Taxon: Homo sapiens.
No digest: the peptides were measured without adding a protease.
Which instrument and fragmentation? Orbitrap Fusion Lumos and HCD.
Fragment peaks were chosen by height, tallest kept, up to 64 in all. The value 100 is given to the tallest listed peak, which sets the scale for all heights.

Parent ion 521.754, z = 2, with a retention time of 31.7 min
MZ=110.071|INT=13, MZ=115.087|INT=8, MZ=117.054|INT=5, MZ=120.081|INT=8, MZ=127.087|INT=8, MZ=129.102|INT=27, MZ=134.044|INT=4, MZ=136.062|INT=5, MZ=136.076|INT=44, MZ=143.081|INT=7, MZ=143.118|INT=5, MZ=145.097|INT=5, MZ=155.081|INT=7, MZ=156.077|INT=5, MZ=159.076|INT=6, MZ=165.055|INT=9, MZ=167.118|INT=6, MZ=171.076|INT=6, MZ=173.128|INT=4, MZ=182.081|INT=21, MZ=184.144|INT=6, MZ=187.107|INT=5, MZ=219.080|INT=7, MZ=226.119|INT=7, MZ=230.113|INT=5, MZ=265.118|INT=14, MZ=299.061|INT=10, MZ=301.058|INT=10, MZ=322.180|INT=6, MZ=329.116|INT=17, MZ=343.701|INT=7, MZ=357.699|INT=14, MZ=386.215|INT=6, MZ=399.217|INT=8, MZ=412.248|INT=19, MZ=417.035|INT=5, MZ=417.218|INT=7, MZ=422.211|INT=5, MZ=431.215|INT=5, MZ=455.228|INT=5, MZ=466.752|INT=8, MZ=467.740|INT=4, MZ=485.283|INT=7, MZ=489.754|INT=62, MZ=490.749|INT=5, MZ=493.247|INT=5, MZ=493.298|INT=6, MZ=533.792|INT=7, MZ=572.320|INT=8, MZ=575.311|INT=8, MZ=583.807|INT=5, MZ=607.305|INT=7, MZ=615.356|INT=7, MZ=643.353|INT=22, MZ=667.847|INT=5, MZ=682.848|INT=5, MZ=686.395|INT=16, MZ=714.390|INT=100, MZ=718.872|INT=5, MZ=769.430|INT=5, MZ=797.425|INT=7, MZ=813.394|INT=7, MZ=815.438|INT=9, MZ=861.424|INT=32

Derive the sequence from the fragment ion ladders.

Precursor: m/z 521.754; charge: 2+; neutral mass: 1041.493 Da.

Here is the y series, read from the C-terminus and starting from water plus a proton (19.018):
y1 182.081: +163.063 = Y
y2 329.116: +147.035 = M(+15.99)
y? 813.394: +484.278 = a gap of unknown composition
Taking the last y ion from MH+ leaves 229.11 = maybe Q + T; order not shown

The b-ion series, read from the N-terminus, with a start of 1.007 (one proton):
b2 230.113: +229.106 = maybe Q + T; order not shown
b3 386.215: +156.102 = R
b4 485.283: +99.068 = V
b5 572.320: +87.037 = S
b6 643.353: +71.033 = A
b7 714.390: +71.037 = A
b8 861.424: +147.034 = M(+15.99)
How far from the last b ion to MH+ minus water? 163.07 = Y

Result: (229.106 Da)RVSAAM[+15.9949]Y, incomplete where a mass is shown.

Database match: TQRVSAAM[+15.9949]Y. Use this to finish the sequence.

Gap 229.106 -> TQ (229.106)
Total: 1041.491 Da calculated, 1041.493 Da from the precursor.

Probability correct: 99%
Labelled peaks: [(182.081, "y1"), (329.116, "y2"), (813.394, "y7"), (230.113, "b2"), (386.215, "b3"), (485.283, "b4"), (572.320, "b5"), (643.353, "b6"), (322.180, "b6^2"), (714.390, "b7"), (357.699, "b7^2"), (861.424, "b8"), (431.215, "b8^2"), (265.118, "y2-64"), (797.425, "b8-64"), (422.211, "b8-18^2"), (615.356, "a6"), (686.395, "a7"), (489.754, "p-64^2"), (115.087, "AA-28 internal"), (143.081, "AA internal"), (159.076, "SA internal"), (187.107, "VS internal"), (219.080, "AM[+15.9949] internal"), (136.076, "imm. Y")]